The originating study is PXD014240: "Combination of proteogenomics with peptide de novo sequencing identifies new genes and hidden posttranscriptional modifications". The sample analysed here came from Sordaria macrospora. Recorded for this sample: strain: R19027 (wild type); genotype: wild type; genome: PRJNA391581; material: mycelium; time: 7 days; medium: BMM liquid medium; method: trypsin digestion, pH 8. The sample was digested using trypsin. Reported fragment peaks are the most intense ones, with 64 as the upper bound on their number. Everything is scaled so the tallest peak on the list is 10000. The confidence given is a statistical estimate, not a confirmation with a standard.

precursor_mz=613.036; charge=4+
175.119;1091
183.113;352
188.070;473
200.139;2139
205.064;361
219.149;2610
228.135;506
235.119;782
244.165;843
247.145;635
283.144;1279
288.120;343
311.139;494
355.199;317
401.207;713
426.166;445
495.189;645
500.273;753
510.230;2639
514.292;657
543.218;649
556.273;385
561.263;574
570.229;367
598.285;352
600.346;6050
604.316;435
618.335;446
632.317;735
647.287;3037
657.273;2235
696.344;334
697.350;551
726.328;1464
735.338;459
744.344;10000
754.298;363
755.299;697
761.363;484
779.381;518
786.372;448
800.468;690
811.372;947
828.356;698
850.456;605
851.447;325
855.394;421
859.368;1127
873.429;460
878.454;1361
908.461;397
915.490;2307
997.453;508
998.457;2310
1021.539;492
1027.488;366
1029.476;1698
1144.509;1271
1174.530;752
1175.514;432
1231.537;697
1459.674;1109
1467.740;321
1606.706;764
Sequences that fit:
1. VFTNRPYPGSWDGIDPHGYDR (confident)
Modifications: none; Molecular formula: C111H153N31O33; Intensity explained: 48%; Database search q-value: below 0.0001; Species: Sordaria macrospora; Observed mass: 2448.115 Da; Residues the ladder does not order: V1-F2, T3-R5, P6-Y7, P8-W11, G13-I14, G18-D20
Fragment annotation:
ion	m/z
y1	175.119
y4	510.230
y5	647.287
y6	744.344
y7	859.368
y9	1029.476
y10	1144.509
b2	247.145
b5	618.335
b7	878.454
y6-H2O	726.328
y11-NH3^2	657.273
b13-H2O	1459.674
a2	219.149
a7	850.456
internal PH	235.119
internal PGSWD	543.218
internal PHGYD	570.229